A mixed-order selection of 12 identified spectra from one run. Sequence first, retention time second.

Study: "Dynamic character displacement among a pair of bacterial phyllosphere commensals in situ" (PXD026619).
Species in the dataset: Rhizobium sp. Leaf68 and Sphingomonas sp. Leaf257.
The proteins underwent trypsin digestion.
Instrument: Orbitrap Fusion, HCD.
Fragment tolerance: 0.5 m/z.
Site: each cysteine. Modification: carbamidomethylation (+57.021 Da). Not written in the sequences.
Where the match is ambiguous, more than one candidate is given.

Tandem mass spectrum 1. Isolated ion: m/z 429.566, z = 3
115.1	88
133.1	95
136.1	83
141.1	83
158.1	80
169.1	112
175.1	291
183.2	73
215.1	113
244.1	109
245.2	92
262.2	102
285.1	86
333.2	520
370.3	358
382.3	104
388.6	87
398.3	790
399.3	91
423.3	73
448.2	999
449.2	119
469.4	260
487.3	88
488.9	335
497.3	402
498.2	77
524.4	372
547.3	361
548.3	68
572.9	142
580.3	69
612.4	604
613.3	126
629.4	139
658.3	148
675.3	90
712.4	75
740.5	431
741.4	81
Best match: RAGIVDQVDASR, almost certain
Marked peaks: 175.1: y_1; 244.1: y_2-H2O; 262.2: y_2; 285.1: b_3; 333.2: y_3; 370.3: a_4 or b_7++; 398.3: b_4; 399.3: b_4 isotope; 448.2: y_4; 449.2: y_4 isotope; 469.4: a_5 or b_9-NH3++; 497.3: b_5; 498.2: b_5 isotope; 547.3: y_5; 548.3: y_5 isotope; 612.4: b_6; 613.3: b_6 isotope; 658.3: y_6-NH3; 675.3: y_6; 712.4: a_7; 740.5: b_7; 741.4: b_7 isotope
RT (min): 27.0

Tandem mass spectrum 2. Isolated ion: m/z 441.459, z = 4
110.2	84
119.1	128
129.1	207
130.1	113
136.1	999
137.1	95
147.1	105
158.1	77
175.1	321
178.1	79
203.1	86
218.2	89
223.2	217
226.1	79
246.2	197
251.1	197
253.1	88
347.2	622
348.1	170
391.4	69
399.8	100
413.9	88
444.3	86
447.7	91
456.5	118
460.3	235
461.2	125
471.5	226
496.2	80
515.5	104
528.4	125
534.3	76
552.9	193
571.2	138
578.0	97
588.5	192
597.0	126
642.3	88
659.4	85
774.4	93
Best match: YSDDKGWHDAQITAR, almost certain
Marked peaks: 110.2: H immonium; 136.1: Y immonium; 158.1: y_1-NH3; 175.1: y_1; 223.2: a_2; 246.2: y_2; 251.1: b_2; 347.2: y_3; 456.5: y_8++; 460.3: y_4; 534.3: y_14+++; 552.9: b_9++; 578.0: y_10++; 588.5: y_5 or b_10++; 642.3: y_11++ or y_6-NH3; 659.4: y_6; 774.4: y_7
RT (min): 30.4

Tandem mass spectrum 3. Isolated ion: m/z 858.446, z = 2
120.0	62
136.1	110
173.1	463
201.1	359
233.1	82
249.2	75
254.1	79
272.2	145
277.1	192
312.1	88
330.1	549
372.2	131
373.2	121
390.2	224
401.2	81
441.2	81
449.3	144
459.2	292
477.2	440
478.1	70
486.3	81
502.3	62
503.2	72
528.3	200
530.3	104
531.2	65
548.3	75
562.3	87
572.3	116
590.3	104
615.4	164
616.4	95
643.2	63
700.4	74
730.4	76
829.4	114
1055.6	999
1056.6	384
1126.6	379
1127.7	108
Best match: SIEFIAPEVDELTPR, almost certain
Marked peaks: 120.0: F immonium; 173.1: a_2; 201.1: b_2; 254.1: y_2-H2O; 272.2: y_2; 312.1: b_3-H2O; 330.1: b_3; 373.2: y_3; 449.3: a_4; 459.2: b_4-H2O; 477.2: b_4; 478.1: b_4 isotope; 486.3: y_4; 528.3: y_9++; 562.3: a_5; 572.3: b_5-H2O; 590.3: b_5; 615.4: y_5; 643.2: b_6-H2O; 730.4: y_6; 829.4: y_7; 1055.6: y_9; 1056.6: y_9 isotope; 1126.6: y_10; 1127.7: y_10 isotope
RT (min): 92.6

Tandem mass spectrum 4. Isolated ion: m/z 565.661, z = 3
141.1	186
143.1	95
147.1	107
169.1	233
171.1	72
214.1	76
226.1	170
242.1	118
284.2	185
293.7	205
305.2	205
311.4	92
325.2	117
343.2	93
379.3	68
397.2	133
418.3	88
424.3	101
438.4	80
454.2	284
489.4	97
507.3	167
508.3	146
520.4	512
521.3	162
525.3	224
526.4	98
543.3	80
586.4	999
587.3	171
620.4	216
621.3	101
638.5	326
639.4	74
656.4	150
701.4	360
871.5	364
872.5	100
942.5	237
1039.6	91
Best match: QLTVTLPAGLDPAISAK, almost certain
Marked peaks: 147.1: y_1; 214.1: a_2; 242.1: b_2; 293.7: y_6++; 305.2: y_3; 325.2: b_3-H2O; 343.2: b_3; 418.3: y_4; 424.3: b_4-H2O; 489.4: y_5; 520.4: y_11++; 525.3: b_5-H2O; 526.4: b_5-H2O isotope; 543.3: b_5; 586.4: y_6; 587.3: y_6 isotope; 638.5: b_6-H2O; 656.4: b_6; 701.4: y_7; 871.5: y_9; 872.5: y_9 isotope; 942.5: y_10; 1039.6: y_11
RT (min): 90.0

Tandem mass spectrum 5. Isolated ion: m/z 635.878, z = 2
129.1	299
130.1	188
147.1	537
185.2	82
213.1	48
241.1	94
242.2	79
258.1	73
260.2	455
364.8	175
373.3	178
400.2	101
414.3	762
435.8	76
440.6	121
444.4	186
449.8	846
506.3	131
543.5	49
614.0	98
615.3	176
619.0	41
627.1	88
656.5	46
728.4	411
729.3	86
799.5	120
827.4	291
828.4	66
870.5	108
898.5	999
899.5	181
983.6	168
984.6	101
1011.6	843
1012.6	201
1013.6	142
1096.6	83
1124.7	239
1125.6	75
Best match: TRGGGGEIVALLK, almost certain
Marked peaks: 129.1: y_1-H2O; 147.1: y_1; 241.1: b_2-NH3; 258.1: b_2; 260.2: y_2; 364.8: b_8++; 373.3: y_3; 414.3: b_9++; 444.4: y_4; 449.8: b_10++; 506.3: b_11++; 543.5: y_5; 615.3: b_7; 627.1: prec-H2O++; 656.5: y_6; 728.4: b_8; 729.3: b_8 isotope; 799.5: a_9; 827.4: b_9; 828.4: b_9 isotope; 870.5: a_10; 898.5: b_10; 983.6: a_11; 1011.6: b_11; 1012.6: b_11 isotope; 1013.6: y_11; 1124.7: b_12; 1125.6: b_12 isotope
RT (min): 59.1

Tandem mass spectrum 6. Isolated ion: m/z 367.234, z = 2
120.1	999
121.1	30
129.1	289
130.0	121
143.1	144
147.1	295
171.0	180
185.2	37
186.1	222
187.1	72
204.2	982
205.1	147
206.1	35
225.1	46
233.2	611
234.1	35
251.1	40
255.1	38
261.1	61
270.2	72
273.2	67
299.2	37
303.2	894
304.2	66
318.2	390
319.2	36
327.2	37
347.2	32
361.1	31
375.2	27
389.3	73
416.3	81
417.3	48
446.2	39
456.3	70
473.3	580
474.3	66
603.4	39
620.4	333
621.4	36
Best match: IFGIVGK, almost certain
Marked peaks: 120.1: F immonium; 129.1: y_1-H2O; 147.1: y_1; 186.1: y_2-H2O; 204.2: y_2; 233.2: a_2; 261.1: b_2; 303.2: y_3; 318.2: b_3; 416.3: y_4; 456.3: y_5-NH3; 473.3: y_5; 474.3: y_5 isotope; 603.4: y_6-NH3; 620.4: y_6; 621.4: y_6 isotope
RT (min): 57.0

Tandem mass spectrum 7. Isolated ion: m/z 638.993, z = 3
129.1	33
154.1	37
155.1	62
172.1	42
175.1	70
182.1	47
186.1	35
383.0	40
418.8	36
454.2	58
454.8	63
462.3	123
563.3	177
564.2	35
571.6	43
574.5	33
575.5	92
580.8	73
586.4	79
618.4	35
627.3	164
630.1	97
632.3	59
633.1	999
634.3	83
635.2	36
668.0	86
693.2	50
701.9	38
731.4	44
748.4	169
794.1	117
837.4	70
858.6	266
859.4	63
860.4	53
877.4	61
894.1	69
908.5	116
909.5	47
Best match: QAEALRGQALENATGTER, almost certain
Marked peaks: 172.1: a_2; 175.1: y_1; 182.1: b_2-H2O; 462.3: y_4; 563.3: y_5; 564.2: y_5 isotope; 575.5: b_11-H2O++; 586.4: y_11-H2O++; 633.1: prec-H2O+++; 634.3: y_6; 635.2: y_6 isotope; 668.0: b_13-H2O++; 701.9: y_13++; 731.4: y_7-NH3; 748.4: y_7; 794.1: y_15++; 837.4: b_8-NH3; 858.6: y_16++; 877.4: y_8; 894.1: y_17++; 908.5: b_9-NH3; 909.5: b_9-NH3 isotope
RT (min): 32.9

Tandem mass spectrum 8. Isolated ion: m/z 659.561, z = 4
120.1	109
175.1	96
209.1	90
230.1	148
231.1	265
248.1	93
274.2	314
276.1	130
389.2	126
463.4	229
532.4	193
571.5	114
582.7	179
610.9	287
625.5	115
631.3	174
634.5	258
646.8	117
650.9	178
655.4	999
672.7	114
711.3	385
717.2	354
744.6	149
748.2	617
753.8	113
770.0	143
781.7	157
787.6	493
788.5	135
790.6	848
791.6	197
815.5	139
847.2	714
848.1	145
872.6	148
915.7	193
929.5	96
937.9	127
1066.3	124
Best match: QFTQDDAHIFCREDQIVEEVR, almost certain
Marked peaks: 120.1: F immonium; 175.1: y_1; 248.1: a_2; 274.2: y_2; 276.1: b_2; 532.4: y_4; 610.9: y_14+++; 631.3: y_5; 634.5: y_15+++; 655.4: prec-H2O++++; 711.3: y_17+++; 717.2: y_11++; 744.6: y_6; 753.8: y_18+++; 787.6: y_19+++; 790.6: y_12++; 847.2: y_13++; 872.6: y_7; 915.7: y_14++; 1066.3: y_17++
RT (min): 67.6

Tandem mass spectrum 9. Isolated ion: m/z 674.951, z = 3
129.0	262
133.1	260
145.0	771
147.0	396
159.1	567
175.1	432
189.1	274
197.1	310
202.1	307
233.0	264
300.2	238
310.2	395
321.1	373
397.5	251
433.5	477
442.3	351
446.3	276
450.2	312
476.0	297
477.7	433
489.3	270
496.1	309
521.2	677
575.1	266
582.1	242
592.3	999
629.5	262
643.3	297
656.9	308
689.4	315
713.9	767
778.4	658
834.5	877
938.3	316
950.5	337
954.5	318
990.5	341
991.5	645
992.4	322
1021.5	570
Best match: SHVHTYSAAMCWAACDR, almost certain
Marked peaks: 159.1: W immonium; 175.1: y_1; 197.1: a_2; 442.3: b_8++; 450.2: y_3; 477.7: b_9++; 521.2: y_4; 592.3: y_5; 778.4: y_6; 938.3: y_7; 954.5: b_9
RT (min): 43.8

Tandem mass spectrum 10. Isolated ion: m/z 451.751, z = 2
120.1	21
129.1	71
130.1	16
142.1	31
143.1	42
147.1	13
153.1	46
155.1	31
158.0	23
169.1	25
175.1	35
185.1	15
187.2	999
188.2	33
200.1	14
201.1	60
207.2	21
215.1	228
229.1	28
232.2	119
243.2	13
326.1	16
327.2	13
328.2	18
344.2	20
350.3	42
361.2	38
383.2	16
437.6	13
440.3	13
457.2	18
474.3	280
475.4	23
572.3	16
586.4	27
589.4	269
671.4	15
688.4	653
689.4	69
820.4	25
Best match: TIVDLEGR, almost certain
Marked peaks: 158.0: y_1-NH3; 175.1: y_1; 187.2: a_2; 215.1: b_2; 232.2: y_2; 344.2: y_3-NH3; 361.2: y_3; 474.3: y_4; 475.4: y_4 isotope; 589.4: y_5; 688.4: y_6; 689.4: y_6 isotope
RT (min): 41.4

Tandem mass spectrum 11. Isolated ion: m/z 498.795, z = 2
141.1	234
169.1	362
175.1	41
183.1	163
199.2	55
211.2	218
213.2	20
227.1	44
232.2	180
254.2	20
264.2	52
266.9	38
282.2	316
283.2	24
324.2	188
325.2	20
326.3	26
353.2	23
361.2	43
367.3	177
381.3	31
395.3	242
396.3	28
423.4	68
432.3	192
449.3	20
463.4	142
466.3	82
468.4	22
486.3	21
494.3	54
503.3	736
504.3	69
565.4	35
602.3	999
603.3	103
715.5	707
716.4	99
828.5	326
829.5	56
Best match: APLLVAAEGR, almost certain
Marked peaks: 141.1: a_2; 169.1: b_2; 175.1: y_1; 232.2: y_2; 254.2: a_3; 264.2: b_3-H2O; 282.2: b_3; 361.2: y_3; 367.3: a_4; 395.3: b_4; 396.3: b_4 isotope; 432.3: y_4; 463.4: y_9++; 466.3: a_5; 486.3: y_5-NH3; 494.3: b_5; 503.3: y_5; 504.3: y_5 isotope; 565.4: b_6; 602.3: y_6; 603.3: y_6 isotope; 715.5: y_7; 716.4: y_7 isotope; 828.5: y_8; 829.5: y_8 isotope
RT (min): 46.2

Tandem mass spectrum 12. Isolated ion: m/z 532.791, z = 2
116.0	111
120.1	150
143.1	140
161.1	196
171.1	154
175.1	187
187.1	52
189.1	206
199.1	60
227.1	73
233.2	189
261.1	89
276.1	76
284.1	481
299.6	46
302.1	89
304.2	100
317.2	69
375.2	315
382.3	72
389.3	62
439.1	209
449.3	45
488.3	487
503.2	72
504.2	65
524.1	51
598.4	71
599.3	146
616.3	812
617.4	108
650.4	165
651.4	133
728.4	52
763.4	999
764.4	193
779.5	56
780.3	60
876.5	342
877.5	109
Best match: STLFQLAER, almost certain
Marked peaks: 120.1: F immonium; 161.1: a_2; 171.1: b_2-H2O; 175.1: y_1; 189.1: b_2; 284.1: b_3-H2O; 302.1: b_3; 304.2: y_2; 375.2: y_3; 382.3: y_6++; 439.1: y_7++; 449.3: b_4; 488.3: y_4; 598.4: y_5-H2O; 599.3: y_5-NH3; 616.3: y_5; 617.4: y_5 isotope; 763.4: y_6; 764.4: y_6 isotope; 876.5: y_7; 877.5: y_7 isotope
RT (min): 66.8